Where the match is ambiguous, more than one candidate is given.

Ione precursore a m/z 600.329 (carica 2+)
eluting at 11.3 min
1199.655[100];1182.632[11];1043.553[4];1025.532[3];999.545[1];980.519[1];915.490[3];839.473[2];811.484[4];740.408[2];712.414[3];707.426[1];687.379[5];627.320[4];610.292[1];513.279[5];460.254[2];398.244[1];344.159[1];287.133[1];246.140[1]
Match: RQLDNIVGER - firm, 99%
Modifications: none
Explained intensity: 90%
Bonds covered: 8 of 9
Protein: Keratin, type II cytoskeletal 6B (KRT6B, P04259)
Species: Homo sapiens
Observed mass: 1198.643 Da
Stretches of unproven order: G8-E9
Fragment assignments: 460.254 y4, 687.379 y6, 915.490 y8, 1043.553 y9, 398.244 b3, 513.279 b4, 627.320 b5, 740.408 b6, 839.473 b7, 1025.532 b9, 287.133 y2-NH3, 344.159 y3-NH3, 610.292 b5-NH3, 712.414 a6, 811.484 a7, 1199.655 precursor

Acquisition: The digestion used trypsin. Measured on timsTOF Pro.